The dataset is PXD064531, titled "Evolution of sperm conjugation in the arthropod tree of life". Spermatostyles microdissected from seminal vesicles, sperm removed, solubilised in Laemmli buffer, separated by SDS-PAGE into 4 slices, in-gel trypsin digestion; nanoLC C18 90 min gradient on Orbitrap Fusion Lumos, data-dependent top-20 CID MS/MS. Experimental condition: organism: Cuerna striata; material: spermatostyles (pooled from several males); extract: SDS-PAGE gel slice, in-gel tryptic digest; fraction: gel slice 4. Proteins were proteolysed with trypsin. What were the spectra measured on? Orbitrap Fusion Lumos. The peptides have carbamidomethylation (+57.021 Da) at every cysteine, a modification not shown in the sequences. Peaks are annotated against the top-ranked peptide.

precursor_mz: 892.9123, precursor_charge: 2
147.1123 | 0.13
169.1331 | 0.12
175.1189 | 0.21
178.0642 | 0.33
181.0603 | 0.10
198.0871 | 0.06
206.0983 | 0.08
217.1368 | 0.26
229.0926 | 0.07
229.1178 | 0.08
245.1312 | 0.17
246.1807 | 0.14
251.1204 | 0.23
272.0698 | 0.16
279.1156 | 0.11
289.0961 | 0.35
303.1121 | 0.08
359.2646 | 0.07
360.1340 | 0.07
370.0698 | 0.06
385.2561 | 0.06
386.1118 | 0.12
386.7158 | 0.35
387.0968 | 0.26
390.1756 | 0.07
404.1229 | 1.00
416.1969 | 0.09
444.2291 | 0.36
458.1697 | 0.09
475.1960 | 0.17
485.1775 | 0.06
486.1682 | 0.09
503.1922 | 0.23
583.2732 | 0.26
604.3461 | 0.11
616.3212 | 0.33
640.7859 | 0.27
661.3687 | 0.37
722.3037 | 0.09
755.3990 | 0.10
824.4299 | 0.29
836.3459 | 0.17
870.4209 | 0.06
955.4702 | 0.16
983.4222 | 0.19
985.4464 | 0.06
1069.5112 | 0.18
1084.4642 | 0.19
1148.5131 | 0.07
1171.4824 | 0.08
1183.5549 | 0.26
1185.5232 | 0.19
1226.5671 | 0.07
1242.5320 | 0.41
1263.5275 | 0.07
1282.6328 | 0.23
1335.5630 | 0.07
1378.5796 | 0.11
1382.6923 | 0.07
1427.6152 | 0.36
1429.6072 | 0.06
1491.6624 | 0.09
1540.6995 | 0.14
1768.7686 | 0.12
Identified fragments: 147.1123 is y1 +K | 246.1807 is y2 +V | 359.2646 is y3 +I | 604.3461 is y6 +GGM | 661.3687 is y7 +G | 824.4299 is y8 +Y | 955.4702 is y9 +M | 1069.5112 is y10 +N | 1183.5549 is y11 +N | 1282.6328 is y12 +V | 289.0961 is b2 +CQ | 404.1229 is b3 +D | 503.1922 is b4 +V | 272.0698 is b2-NH3 | 386.1118 is b3-H2O | 387.0968 is b3-NH3 | 485.1775 is b4-H2O | 486.1682 is b4-NH3 | 475.1960 is a4 | 303.1121 is int(GGGM) | 360.1340 is int(NNM)
ID: CQDVVNNMYGGGMIVK
Chance of being right: 99%
Close rivals: n/a
PTMs: only the fixed ones; Calculated monoisotopic mass: 1783.8055 Da; Share of listed intensity explained: 41%; Bond coverage: 12 of 15; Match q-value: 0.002; Source protein: Uncharacterized protein (g.14810, A0A1B6EMM2); Termini: one end was not made by the enzyme; Order not fixed by the main ion series: C1-Q2, G11-M13